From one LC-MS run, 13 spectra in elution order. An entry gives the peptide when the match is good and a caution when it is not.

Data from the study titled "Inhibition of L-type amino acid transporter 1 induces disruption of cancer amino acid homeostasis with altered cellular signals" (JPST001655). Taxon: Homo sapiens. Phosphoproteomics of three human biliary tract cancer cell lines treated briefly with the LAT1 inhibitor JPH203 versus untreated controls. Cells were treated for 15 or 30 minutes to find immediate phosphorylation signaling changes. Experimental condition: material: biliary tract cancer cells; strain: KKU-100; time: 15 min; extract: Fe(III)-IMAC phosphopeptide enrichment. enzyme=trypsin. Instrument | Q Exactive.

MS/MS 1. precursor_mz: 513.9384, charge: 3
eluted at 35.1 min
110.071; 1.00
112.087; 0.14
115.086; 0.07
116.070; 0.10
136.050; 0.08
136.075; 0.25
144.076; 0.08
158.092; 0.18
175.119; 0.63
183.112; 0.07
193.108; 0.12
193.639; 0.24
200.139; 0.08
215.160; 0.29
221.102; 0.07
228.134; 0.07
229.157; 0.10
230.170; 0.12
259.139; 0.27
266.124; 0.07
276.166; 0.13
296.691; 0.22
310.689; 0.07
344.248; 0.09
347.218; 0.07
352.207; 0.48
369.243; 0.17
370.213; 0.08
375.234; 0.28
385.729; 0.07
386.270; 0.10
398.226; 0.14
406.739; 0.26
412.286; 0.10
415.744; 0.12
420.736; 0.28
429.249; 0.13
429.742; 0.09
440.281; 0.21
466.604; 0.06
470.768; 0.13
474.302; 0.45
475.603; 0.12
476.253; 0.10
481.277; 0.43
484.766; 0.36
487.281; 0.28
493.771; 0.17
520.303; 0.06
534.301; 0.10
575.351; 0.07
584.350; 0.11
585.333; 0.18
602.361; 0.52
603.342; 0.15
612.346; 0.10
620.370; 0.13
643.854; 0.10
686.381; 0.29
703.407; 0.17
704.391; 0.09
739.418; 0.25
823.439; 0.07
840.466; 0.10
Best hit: (+229.16)-RAYT(+79.97)HQVVTR, probability 0.99
Chemical formula: C61[13C]4H108N20[15N]O20P
Calculated mass: 1538.7922 Da
Error: +0.8 ppm
Share of listed intensity explained: 66%
Observed mass: 1538.793 Da
Assignments:
110.07  Imm-H
112.09  Imm-R-NH3
136.08  Imm-Y
158.09  y1-NH3
175.12  y1
193.64  b1++
200.14  QV-CO internal
228.13  QV internal
229.16  b2++
230.17  whole tag
259.14  y2-NH3
266.12  HQ internal
276.17  y2
310.69  b3++
352.21  b4-H3PO4++
370.21  y6++
375.23  y3
386.27  b1
420.74  b5-H3PO4++
440.28  b2-NH3
474.30  y4
481.28  precursor-H3PO4+++
484.77  b6-H3PO4++
534.30  b7-H3PO4++
584.35  y5-H2O
585.33  y5-NH3
602.36  y5
603.34  b3-NH3
620.37  b3
703.41  b4-H3PO4
739.42  y6
840.47  b5-H3PO4

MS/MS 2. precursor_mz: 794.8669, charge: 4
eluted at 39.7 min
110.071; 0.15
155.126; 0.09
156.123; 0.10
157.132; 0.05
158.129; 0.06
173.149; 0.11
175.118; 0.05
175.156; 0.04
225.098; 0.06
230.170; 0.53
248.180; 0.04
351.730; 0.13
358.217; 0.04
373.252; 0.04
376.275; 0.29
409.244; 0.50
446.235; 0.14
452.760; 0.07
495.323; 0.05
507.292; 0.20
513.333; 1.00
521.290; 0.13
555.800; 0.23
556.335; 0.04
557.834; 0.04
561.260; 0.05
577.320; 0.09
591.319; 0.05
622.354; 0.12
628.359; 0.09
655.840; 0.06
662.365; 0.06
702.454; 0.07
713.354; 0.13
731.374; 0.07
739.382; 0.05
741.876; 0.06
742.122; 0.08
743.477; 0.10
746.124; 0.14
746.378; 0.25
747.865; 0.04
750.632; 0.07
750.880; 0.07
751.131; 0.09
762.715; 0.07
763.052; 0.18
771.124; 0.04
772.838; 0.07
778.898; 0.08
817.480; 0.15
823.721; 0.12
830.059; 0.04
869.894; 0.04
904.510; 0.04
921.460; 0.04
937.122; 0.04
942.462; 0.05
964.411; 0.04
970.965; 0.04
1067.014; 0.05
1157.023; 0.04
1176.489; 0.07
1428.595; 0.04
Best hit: not identified
Observed mass: 3175.438 Da

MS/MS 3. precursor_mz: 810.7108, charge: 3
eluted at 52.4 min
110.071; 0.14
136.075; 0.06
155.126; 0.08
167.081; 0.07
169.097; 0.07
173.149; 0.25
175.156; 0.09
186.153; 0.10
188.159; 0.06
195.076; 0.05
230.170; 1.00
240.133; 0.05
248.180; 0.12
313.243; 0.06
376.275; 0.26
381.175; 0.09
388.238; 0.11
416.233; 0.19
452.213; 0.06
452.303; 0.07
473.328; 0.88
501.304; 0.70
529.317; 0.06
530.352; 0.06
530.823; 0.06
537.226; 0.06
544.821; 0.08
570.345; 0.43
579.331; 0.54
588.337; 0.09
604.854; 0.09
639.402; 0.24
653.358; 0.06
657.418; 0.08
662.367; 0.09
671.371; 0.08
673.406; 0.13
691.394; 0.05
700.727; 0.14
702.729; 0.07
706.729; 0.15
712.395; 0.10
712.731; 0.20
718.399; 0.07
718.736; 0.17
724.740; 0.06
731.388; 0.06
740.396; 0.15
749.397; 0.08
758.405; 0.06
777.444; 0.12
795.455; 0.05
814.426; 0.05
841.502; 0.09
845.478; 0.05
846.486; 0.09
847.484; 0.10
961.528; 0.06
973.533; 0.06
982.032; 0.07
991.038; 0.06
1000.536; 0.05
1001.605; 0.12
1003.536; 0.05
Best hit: (+229.16)-GEIK(+229.16)DSS(+79.97)PSSS(+79.97)PS(+79.97)PK(+229.16), probability 0.55 or (+229.16)-GEIK(+229.16)DSS(+79.97)PSS(+79.97)SPS(+79.97)PK(+229.16), probability 0.15 or (+229.16)-GEIK(+229.16)DSS(+79.97)PSS(+79.97)S(+79.97)PSPK(+229.16), probability 0.15
These differ only in where the modification sits.
Observed mass: 2429.111 Da
Assignments (best match):
230.17  whole tag
376.28  y1
388.24  a2
416.23  b2
473.33  y2
501.30  b5++
529.32  b3
544.82  b6++
579.33  b7-H3PO4++
639.40  y4-H3PO4
671.37  b9-H3PO4++
673.41  IK(+229.16)DS internal
1001.61  b5

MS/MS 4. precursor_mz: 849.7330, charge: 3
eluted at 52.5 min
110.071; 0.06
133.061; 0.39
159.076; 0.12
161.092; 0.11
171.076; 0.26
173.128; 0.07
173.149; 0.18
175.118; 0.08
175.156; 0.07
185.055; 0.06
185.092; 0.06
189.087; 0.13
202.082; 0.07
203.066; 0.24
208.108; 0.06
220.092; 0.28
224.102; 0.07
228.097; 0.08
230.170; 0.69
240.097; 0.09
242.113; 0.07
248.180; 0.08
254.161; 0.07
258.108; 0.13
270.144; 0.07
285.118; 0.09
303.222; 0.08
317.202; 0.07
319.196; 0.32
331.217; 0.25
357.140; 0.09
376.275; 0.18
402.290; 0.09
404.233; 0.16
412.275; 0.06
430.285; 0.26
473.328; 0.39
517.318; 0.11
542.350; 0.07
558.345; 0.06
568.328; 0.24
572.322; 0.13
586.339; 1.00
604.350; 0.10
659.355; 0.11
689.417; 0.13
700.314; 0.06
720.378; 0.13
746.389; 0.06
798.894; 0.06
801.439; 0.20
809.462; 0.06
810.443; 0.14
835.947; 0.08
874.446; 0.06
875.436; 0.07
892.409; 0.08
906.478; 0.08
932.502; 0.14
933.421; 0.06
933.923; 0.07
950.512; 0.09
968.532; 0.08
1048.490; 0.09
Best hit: (+229.16)-SSPASSQEGSPSGDQQFS(+79.97)PK(+229.16) isolated at M+1, probability 0.95
Chemical formula: C98[13C]8H167N26[15N]2O42P
Calculated mass: 2545.1739 Da
Share of listed intensity explained: 22%
Observed mass: 2546.177 Da (M+1 peak)
Assignments:
230.17  whole tag
317.20  b1
376.28  y1
404.23  b2
473.33  y2
542.35  y3-H3PO4
572.32  b4
659.36  b5
689.42  y4-H3PO4
746.39  b6
874.45  b7

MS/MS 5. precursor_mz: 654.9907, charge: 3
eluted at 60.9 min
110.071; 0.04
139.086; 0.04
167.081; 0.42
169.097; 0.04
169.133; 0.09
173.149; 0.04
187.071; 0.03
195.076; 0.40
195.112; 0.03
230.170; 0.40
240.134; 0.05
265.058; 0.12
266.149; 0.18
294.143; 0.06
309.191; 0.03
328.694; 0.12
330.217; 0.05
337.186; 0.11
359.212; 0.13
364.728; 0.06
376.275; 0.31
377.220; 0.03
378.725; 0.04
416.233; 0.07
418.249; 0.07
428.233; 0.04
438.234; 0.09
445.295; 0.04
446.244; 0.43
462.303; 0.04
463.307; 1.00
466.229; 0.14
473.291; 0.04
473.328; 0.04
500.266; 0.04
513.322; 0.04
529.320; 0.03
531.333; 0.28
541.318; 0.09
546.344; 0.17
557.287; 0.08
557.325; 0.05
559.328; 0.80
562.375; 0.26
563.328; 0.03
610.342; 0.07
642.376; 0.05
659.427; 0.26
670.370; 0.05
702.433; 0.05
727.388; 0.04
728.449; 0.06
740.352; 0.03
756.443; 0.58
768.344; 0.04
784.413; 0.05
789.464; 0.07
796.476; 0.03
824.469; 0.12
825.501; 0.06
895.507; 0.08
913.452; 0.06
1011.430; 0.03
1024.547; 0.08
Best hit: (+229.16)-SNS(+79.97)GLGGEVSGVM(+15.99)SK(+229.16), probability 0.85 or (+229.16)-S(+79.97)NSGLGGEVSGVM(+15.99)SK(+229.16), probability 0.10
These differ only in where the modification sits.
Chemical formula: C72[13C]8H138N19[15N]2O31PS
Calculated mass: 1961.9535 Da
Error: -1.6 ppm
Share of listed intensity explained: 30%
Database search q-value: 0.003
Observed mass: 1961.950 Da
Assignments (best match):
230.17  whole tag
376.28  y1
445.30  y2-H2O
463.31  y2
500.27  b3-H3PO4
546.34  y3-CH4SO
557.29  b4-H3PO4
610.34  y3
670.37  b5-H3PO4
702.43  y5-CH4SO
727.39  b6-H3PO4
740.35  a5
768.34  b5
784.41  b7-H3PO4
789.46  y6-CH4SO
913.45  b8-H3PO4
1011.43  b8

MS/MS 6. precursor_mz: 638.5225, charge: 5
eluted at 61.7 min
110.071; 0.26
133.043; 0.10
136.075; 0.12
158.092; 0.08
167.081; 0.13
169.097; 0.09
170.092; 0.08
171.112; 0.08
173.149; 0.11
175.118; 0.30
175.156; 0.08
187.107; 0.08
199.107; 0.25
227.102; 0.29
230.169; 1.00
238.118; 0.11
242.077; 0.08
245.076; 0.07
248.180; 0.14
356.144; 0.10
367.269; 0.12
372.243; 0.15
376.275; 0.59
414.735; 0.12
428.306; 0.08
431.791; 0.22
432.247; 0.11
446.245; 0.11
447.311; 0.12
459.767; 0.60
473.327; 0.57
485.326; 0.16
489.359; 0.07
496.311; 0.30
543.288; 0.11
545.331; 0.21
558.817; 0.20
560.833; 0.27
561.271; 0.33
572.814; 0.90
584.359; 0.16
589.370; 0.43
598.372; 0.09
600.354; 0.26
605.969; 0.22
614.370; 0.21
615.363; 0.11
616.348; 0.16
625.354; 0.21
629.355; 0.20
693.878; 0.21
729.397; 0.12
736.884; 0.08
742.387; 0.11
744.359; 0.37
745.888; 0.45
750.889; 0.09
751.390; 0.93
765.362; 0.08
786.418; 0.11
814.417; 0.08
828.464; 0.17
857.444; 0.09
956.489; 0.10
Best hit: (+229.16)-SEDK(+229.16)PEIEDVGS(+79.97)DEEEEK(+229.16)K(+229.16), probability 0.99
Chemical formula: C121[13C]16H223N26[15N]4O53P
Calculated mass: 3187.5833 Da
Error: -2.2 ppm
Share of listed intensity explained: 54%
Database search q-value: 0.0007
Observed mass: 3187.576 Da
Assignments:
199.11  PE-CO internal
227.10  PE internal
230.17  whole tag
245.08  ED internal
367.27  y2++
376.28  y1
431.79  y3++
446.25  b2
459.77  b4++
496.31  y4++
560.83  y5++
561.27  b3
572.81  b6++
584.36  K(+229.16)PE internal
616.35  y6-H2O++
625.35  y6++
629.36  b7++
693.88  b8++
742.39  b9-H2O++
745.89  y9-H3PO4++
751.39  b9++

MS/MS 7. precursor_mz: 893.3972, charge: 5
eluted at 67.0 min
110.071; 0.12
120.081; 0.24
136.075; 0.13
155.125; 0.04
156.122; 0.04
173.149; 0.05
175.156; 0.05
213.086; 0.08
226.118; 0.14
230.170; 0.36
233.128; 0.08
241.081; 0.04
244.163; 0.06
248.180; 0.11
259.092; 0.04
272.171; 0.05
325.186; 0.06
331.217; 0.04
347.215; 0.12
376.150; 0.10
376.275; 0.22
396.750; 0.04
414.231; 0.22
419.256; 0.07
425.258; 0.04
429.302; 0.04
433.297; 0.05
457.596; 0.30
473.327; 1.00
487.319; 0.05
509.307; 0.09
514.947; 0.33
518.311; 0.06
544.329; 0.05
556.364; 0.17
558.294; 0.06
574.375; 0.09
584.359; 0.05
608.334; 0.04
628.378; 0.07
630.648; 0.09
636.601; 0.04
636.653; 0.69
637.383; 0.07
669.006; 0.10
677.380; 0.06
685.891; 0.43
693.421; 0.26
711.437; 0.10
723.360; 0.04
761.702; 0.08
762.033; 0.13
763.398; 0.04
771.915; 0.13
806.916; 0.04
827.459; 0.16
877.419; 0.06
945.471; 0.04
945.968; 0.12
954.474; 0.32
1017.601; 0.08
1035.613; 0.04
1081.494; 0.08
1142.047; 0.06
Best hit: (+229.16)-TRQPDAK(+229.16)DGDSYDPYDFS(+79.97)DTEEEM(+15.99)PQVHT(+79.97)PK(+229.16) isolated at M+1, probability 0.50 or (+229.16)-TRQPDAK(+229.16)DGDSYDPYDFSDT(+79.97)EEEM(+15.99)PQVHT(+79.97)PK(+229.16) isolated at M+1, probability 0.35 or (+229.16)-TRQPDAK(+229.16)DGDSYDPYDFS(+79.97)DT(+79.97)EEEM(+15.99)PQVHTPK(+229.16) isolated at M+1, probability 0.05
These differ only in where the modification sits.
Observed mass: 4461.950 Da (M+1 peak)
Assignments (best match):
110.07  Imm-H
120.08  Imm-F
136.08  Imm-Y
213.09  PD internal
226.12  QP internal
230.17  whole tag
241.08  EE-H2O internal
244.16  b2++
259.09  EE internal
325.19  PQV internal
331.22  b1
347.22  y4-H3PO4++
376.15  YDP internal
376.28  y1
396.75  y5-H3PO4++
414.23  b5++
419.26  b7+++
429.30  AK(+229.16) internal
457.60  b8+++
473.33  y2
487.32  b2
509.31  y7-H3PO4++
514.95  b10+++
544.33  DAK(+229.16) internal
556.36  y3-H3PO4
558.29  y7++
628.38  b7++
636.65  b13+++
669.01  b14+++
677.38  b8-NH3++
685.89  b8++
693.42  y4-H3PO4
723.36  b15+++
761.70  b16+++
762.03  b16+++ M+1
763.40  b10-NH3++
771.92  b10++
806.92  b11-NH3++
827.46  b5
945.47  b13-H2O++
945.97  b13-NH3++
954.47  b13++
1017.60  y7-H3PO4
1142.05  b16++

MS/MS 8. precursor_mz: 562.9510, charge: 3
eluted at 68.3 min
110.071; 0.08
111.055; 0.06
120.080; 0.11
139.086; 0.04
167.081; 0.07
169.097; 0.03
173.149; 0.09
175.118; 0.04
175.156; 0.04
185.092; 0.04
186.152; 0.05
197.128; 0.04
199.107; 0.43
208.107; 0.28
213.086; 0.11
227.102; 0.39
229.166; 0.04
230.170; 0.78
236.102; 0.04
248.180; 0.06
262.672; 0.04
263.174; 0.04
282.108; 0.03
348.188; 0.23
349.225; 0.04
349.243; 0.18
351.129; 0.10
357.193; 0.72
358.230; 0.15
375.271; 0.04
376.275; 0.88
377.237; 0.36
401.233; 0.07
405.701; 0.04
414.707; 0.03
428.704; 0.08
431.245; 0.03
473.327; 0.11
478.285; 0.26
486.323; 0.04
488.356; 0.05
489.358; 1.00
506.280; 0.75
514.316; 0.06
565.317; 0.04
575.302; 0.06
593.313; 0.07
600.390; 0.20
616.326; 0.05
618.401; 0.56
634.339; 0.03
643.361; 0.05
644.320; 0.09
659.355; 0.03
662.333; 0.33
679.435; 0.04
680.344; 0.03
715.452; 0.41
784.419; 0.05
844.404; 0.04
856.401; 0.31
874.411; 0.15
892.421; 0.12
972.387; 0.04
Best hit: (+229.16)-FESS(+79.97)PDPELK(+229.16), probability 0.98
Chemical formula: C67[13C]8H118N13[15N]2O26P
Calculated mass: 1685.8319 Da
Error: -0.4 ppm
Share of listed intensity explained: 68%
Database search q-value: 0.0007
Observed mass: 1685.831 Da
Assignments:
120.08  Imm-F
185.09  PD-CO internal
199.11  PE-CO internal
213.09  PD internal
227.10  PE internal
230.17  whole tag
349.23  y4-H2O++
349.24  a1
358.23  y4++
376.28  y1
377.24  b1
478.29  a2
489.36  y2
506.28  b2
565.32  a3
575.30  b3-H2O
593.31  b3
600.39  y3-H2O
618.40  y3
662.33  b4-H3PO4
715.45  y4
874.41  b6-H3PO4
972.39  b6

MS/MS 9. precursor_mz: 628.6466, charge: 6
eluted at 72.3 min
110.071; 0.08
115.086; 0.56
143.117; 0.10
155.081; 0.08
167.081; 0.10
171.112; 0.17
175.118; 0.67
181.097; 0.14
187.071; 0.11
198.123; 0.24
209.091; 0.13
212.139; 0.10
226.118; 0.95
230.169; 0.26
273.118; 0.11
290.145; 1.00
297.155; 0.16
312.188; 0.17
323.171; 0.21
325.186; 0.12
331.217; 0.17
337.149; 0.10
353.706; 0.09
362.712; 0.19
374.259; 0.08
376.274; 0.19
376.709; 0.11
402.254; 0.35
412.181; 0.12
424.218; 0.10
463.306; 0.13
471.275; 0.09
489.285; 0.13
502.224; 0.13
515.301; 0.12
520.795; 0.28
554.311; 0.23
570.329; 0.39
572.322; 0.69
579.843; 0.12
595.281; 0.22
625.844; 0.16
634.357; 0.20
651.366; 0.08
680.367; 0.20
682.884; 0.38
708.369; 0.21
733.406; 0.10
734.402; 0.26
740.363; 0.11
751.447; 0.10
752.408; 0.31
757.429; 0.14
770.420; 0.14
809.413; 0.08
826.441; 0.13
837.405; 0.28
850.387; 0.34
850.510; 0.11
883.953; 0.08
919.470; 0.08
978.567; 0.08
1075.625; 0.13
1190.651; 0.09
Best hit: (+229.16)-TASTPT(+79.97)PPQTGGGLEPQAN(+0.98)GETPQVAVIVRPDDR, probability 0.85
Chemical formula: C154[13C]4H258N44[15N]O59P
Calculated mass: 3765.8414 Da
Error: -1.4 ppm
Share of listed intensity explained: 63%
Observed mass: 3765.836 Da
Assignments:
143.12  GL-CO internal
171.11  GL internal
175.12  y1
187.07  AN(+0.98) internal
198.12  PQ-CO internal
226.12  PQ internal
230.17  whole tag
273.12  y2-NH3
290.15  y2
297.16  PQA internal
323.17  PPQ internal
325.19  PQV internal
331.22  b1
374.26  a2
402.25  b2
412.18  PQAN(+0.98) internal
424.22  PPQT internal
471.28  b3-H2O
489.29  b3
502.22  y4
520.80  y9++
570.33  y10++
572.32  b4-H2O
625.84  y11-NH3++
634.36  y11++
682.88  y12++
733.41  y13++
740.36  y6-NH3
770.42  b6-H3PO4
826.44  y15++
850.39  b6-H2O
883.95  y16++
919.47  y17++

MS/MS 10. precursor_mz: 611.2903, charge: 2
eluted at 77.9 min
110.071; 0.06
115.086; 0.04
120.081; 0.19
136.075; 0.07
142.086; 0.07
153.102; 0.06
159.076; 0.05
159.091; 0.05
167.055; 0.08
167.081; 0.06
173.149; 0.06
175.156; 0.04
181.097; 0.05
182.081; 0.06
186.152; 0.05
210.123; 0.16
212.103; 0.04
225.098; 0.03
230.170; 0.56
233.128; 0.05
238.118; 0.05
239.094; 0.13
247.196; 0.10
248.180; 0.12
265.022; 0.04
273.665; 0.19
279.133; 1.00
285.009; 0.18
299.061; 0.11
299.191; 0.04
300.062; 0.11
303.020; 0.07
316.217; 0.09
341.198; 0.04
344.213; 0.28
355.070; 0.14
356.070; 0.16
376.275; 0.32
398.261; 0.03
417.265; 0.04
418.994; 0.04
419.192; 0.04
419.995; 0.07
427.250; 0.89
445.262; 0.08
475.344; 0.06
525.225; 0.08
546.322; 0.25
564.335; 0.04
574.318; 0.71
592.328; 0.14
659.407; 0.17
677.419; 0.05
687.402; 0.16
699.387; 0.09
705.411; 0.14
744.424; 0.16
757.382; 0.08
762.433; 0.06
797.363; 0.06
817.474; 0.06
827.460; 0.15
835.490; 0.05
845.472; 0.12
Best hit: (+229.16)-NTFIGT(+79.97)PY, probability 0.99
Chemical formula: C51[13C]4H82N10[15N]O18P
Calculated mass: 1220.5681 Da
Error: -1.7 ppm
Share of listed intensity explained: 56%
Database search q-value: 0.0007
Observed mass: 1220.566 Da
Assignments:
120.08  Imm-F
136.08  Imm-Y
182.08  y1
230.17  whole tag
279.13  y2
316.22  a1
344.21  b1
417.27  a2
419.19  y4-H3PO4
427.25  b2-H2O
445.26  b2
564.34  a3
574.32  b3-H2O
592.33  b3
677.42  a4
687.40  b4-H2O
705.41  b4
744.42  b5-H2O
762.43  b5
845.47  b6-H3PO4

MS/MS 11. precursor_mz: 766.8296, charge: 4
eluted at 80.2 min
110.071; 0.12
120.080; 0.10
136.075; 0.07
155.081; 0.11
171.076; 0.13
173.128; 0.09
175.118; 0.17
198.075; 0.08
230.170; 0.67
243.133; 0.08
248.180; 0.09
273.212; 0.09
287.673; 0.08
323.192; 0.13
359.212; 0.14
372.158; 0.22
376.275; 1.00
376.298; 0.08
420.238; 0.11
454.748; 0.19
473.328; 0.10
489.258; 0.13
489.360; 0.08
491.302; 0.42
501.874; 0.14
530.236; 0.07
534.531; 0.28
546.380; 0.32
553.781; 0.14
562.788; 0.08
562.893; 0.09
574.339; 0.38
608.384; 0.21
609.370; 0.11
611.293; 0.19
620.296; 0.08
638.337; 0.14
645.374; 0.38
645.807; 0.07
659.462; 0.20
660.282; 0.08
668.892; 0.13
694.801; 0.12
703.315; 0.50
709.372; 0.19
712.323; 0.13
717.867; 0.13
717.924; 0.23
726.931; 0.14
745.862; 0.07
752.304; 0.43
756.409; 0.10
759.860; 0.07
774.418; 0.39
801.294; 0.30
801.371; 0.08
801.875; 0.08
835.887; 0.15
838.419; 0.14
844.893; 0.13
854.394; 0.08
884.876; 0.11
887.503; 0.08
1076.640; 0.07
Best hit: (+229.16)-ASSARHS(+79.97)S(+79.97)EDS(+79.97)DITSLIEAM(+15.99)DK(+229.16), probability 0.40 or (+229.16)-ASSARHS(+79.97)SEDS(+79.97)DITS(+79.97)LIEAM(+15.99)DK(+229.16), probability 0.05 or (+229.16)-ASSARHS(+79.97)SEDS(+79.97)DIT(+79.97)SLIEAM(+15.99)DK(+229.16), probability 0.05 or (+229.16)-AS(+79.97)SARHSS(+79.97)EDS(+79.97)DITSLIEAM(+15.99)DK(+229.16), probability 0.05
These differ only in where the modification sits.
Observed mass: 3063.289 Da
Assignments (best match):
110.07  Imm-H
230.17  whole tag
273.21  a1
376.28  y1
420.24  b6++
454.75  b7-H3PO4++
491.30  y2
574.34  y3-CH4SO
638.34  y3
645.37  y4-CH4SO
660.28  b10-H3PO4++
709.37  y4
774.42  y5-CH4SO
801.29  b12-H3PO4++
838.42  y5
887.50  y6-CH4SO

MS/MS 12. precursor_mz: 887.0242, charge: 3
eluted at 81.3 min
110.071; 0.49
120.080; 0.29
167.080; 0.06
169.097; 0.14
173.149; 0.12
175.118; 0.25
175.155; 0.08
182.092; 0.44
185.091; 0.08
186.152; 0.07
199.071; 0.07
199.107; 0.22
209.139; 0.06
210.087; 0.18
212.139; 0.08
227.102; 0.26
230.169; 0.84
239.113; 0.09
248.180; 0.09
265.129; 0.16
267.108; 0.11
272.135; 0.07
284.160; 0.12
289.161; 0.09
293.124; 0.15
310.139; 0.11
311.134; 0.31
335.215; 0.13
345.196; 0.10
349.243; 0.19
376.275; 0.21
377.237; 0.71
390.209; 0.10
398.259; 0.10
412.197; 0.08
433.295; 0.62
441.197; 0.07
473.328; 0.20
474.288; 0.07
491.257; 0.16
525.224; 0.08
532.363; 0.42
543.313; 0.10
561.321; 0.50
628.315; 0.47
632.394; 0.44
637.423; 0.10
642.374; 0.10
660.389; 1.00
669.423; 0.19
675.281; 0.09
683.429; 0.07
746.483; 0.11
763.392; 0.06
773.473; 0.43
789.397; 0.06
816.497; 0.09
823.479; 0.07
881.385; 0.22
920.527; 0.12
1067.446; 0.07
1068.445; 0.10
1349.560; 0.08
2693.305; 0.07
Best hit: (+229.16)-FPSVIPETS(+79.97)EGES(+79.97)S(+79.97)DHTTNR, probability 0.35 or (+229.16)-FPSVIPET(+79.97)SEGES(+79.97)S(+79.97)DHTTNR, probability 0.30 or (+229.16)-FPSVIPET(+79.97)S(+79.97)EGESS(+79.97)DHTTNR, probability 0.15 or (+229.16)-FPSVIPET(+79.97)S(+79.97)EGES(+79.97)SDHTTNR, probability 0.10
These differ only in where the modification sits.
Observed mass: 2658.051 Da
Assignments (best match):
110.07  Imm-H
120.08  Imm-F
175.12  y1
230.17  whole tag
272.14  y2-NH3
284.16  PSV internal
289.16  y2
349.24  a1
377.24  b1
390.21  y3
474.29  b2
491.26  y4
543.31  b3-H2O
561.32  b3
628.32  y5
632.39  a4
642.37  b4-H2O
660.39  b4
773.47  b5

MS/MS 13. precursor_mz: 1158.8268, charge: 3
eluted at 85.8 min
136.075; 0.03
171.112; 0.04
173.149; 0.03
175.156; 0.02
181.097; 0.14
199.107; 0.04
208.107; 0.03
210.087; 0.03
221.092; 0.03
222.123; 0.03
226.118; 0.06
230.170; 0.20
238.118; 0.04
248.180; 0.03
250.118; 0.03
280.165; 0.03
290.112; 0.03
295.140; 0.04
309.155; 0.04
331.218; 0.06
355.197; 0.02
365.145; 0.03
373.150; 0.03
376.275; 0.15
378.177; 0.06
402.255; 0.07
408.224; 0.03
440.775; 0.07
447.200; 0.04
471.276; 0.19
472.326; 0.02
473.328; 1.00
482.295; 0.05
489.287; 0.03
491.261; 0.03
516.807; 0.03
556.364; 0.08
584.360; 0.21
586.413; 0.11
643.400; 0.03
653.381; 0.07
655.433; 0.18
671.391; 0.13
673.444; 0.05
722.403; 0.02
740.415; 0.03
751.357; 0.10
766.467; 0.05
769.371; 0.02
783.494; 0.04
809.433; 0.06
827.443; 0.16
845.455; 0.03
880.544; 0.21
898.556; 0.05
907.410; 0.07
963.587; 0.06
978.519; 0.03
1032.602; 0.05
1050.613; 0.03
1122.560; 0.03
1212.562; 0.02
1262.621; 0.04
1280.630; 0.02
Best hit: no peptide assigned
Observed mass: 3473.459 Da